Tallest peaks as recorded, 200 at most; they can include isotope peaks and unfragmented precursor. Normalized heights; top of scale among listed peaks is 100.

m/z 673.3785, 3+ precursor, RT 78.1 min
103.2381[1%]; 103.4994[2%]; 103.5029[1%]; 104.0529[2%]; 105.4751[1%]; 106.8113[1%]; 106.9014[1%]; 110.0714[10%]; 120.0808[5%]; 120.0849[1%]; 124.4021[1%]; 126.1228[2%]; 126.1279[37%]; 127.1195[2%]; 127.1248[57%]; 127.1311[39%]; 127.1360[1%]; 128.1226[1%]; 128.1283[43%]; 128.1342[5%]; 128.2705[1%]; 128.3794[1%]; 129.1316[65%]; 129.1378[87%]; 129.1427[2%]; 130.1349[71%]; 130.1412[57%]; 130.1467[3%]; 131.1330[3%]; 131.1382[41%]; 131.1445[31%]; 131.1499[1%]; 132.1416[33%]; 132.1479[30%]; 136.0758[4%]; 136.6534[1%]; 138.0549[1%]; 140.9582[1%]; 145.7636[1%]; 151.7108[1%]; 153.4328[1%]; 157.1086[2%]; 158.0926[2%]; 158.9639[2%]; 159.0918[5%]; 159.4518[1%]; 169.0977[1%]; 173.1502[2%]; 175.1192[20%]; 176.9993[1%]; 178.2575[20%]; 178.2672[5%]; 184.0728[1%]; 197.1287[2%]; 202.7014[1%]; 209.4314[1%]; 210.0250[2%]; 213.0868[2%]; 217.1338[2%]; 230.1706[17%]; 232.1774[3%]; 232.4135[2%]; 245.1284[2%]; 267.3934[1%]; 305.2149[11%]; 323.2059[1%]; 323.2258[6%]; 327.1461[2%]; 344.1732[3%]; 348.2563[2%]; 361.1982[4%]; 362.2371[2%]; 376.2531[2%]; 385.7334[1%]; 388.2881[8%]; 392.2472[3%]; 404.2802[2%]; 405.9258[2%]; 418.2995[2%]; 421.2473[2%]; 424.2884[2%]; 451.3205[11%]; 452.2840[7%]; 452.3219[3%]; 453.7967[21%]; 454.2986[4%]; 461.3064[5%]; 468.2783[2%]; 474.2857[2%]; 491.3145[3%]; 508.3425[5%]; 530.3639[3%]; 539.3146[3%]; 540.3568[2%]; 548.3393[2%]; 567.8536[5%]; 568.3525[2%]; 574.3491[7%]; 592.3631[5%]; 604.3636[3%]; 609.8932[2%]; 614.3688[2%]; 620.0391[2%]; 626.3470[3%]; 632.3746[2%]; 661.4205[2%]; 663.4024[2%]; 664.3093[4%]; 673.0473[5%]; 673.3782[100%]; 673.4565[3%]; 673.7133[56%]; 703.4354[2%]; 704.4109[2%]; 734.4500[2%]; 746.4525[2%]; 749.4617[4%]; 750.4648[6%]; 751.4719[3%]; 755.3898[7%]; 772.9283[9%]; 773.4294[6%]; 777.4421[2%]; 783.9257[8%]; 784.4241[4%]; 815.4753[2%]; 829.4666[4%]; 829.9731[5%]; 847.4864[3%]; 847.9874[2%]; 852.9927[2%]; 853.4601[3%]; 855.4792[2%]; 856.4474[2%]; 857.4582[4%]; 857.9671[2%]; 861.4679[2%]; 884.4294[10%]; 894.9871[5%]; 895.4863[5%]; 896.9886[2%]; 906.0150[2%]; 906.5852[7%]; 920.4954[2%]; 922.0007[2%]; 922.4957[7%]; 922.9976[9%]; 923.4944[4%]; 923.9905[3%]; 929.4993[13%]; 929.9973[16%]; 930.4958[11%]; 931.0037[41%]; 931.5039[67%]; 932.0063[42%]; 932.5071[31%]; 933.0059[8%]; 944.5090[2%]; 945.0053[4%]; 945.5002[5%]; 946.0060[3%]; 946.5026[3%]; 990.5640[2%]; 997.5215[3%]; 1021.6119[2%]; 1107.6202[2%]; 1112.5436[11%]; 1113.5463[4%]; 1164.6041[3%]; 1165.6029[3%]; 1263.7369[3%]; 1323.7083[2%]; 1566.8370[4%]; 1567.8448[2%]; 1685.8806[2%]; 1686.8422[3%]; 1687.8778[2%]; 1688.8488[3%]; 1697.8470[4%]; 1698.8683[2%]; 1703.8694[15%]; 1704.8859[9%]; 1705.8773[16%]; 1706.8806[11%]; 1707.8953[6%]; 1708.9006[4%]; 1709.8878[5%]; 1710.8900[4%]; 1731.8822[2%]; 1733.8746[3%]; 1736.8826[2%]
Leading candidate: (tmtpro)-FSSEELDK(tmtpro)LWR [99%]
Modified residues: a TMTpro tag on the N-terminus and a TMTpro tag on K8
Chemical formula: C80[13C]14H146N18[15N]4O26
Theoretical neutral mass: 2017.1130 Da
Error: +0.3 ppm
Intensity explained: 60%
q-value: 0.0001
Source protein: Alpha-2-macroglobulin receptor-associated protein (Lrpap1, P55302)
Measured neutral mass: 2017.114 Da
Residues whose order the peaks leave open: none
Labelled peaks:
* 175.1192 = y1
* 361.1982 = y2
* 474.2857 = y3
* 906.5852 = y4
* 453.7967 = y4(2+)
* 1021.6119 = y5
* 567.8536 = y6(2+)
* 1263.7369 = y7
* 632.3746 = y7(2+)
* 1566.8370 = y10
* 783.9257 = y10(2+)
* 452.2840 = b1
* 539.3146 = b2
* 626.3470 = b3
* 755.3898 = b4
* 884.4294 = b5
* 997.5215 = b6
* 1112.5436 = b7
* 772.9283 = b8(2+)
* 829.4666 = b9(2+)
* 157.1086 = y1-H2O
* 158.0926 = y1-NH3
* 344.1732 = y2-NH3
* 424.2884 = a1
* 673.3782 = precursor(3+)
* 661.4205 = int LDK(tmtpro)
* 120.0808 = F immonium
* 159.0918 = W immonium
* 305.2149 = tag ion
* 126.1228 = tag reporter
* 126.1279 = tag reporter
* 127.1195 = tag reporter
* 127.1248 = tag reporter
* 127.1311 = tag reporter
* 127.1360 = tag reporter
* 128.1226 = tag reporter
* 128.1283 = tag reporter
* 128.1342 = tag reporter
* 129.1316 = tag reporter
* 129.1378 = tag reporter
* 129.1427 = tag reporter
* 130.1349 = tag reporter
* 130.1412 = tag reporter
* 130.1467 = tag reporter
* 131.1330 = tag reporter
* 131.1382 = tag reporter
* 131.1445 = tag reporter
* 131.1499 = tag reporter
* 132.1416 = tag reporter
* 132.1479 = tag reporter
* 454.2986 = y4(2+) isotope
* 568.3525 = y6(2+) isotope
* 673.7133 = precursor(3+) isotope
* 773.4294 = b8(2+) isotope
* 784.4241 = y10(2+) isotope
* 829.9731 = b9(2+) isotope
* 1113.5463 = b7 isotope
* 1567.8448 = y10 isotope

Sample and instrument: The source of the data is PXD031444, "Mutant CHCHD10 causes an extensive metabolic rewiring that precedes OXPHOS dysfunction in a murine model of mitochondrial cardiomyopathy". The sample material stems from Mus musculus. Sample details: material: heart. Protease for the digest: trypsin. Precursors were fragmented using HCD; instrument: Orbitrap Fusion Lumos.